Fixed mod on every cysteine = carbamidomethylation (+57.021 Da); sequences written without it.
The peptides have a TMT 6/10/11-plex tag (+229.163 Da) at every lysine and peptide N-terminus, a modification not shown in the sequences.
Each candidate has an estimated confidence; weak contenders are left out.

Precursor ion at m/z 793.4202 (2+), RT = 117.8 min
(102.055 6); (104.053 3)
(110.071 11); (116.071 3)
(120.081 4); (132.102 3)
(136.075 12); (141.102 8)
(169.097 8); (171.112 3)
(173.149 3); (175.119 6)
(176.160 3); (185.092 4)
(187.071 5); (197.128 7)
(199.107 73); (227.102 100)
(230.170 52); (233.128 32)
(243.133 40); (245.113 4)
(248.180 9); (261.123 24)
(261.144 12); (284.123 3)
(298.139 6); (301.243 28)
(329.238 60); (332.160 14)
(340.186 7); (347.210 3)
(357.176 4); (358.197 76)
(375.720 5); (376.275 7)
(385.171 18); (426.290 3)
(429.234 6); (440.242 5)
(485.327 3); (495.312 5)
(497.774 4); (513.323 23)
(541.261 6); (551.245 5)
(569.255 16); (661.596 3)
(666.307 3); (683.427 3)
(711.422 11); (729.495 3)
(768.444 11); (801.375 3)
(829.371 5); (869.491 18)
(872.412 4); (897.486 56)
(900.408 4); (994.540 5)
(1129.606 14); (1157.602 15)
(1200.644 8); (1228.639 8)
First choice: VPSPTGEPYAPEL (prob. 99%)
PTMs: only the fixed ones; Share of listed intensity explained: 87%; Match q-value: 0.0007; From protein: Molybdate-anion transporter (Mfsd5, Q921Y4); Precursor neutral mass: 1584.826 Da; Order not shown by the fragments: P4-T5
Peak identities: 132.102 = y1 +L, 261.144 = y2 +E, 358.197 = y3 +P, 429.234 = y4 +A, 329.238 = b1 +V, 426.290 = b2 +P, 513.323 = b3 +S, 711.422 = b5 +PT, 768.444 = b6 +G, 897.486 = b7 +E, 994.540 = b8 +P, 1157.602 = b9 +Y, 1228.639 = b10 +A, 243.133 = y2-H2O, 340.186 = y3-H2O, 495.312 = b3-H2O, 301.243 = a1, 485.327 = a3, 683.427 = a5, 869.491 = a7, 1129.606 = a9, 1200.644 = a10, 141.102 = internal AP-CO, 169.097 = internal AP, 171.112 = internal PT-CO, 185.092 = internal PS, 187.071 = internal GE, 199.107 = internal PT, 227.102 = internal EP, 233.128 = internal PY-CO, 261.123 = internal PY, 284.123 = internal GEP, 298.139 = internal APE, 332.160 = internal PYA, 385.171 = internal PTGE, 569.255 = internal PSPTGE, 102.055 = imm E, 136.075 = imm Y, 230.170 = whole tag

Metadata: Sample source (organism): Mus musculus. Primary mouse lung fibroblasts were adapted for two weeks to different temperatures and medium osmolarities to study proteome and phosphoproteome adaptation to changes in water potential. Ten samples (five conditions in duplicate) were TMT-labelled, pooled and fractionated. Experimental condition: material: primary lung fibroblasts; tmt channels: control, hypoosmotic, hyperosmotic, low temperature, high temperature (duplicates) mixed in one run. Proteolysis was carried out with trypsin. Spectra were recorded on Q Exactive using HCD fragmentation.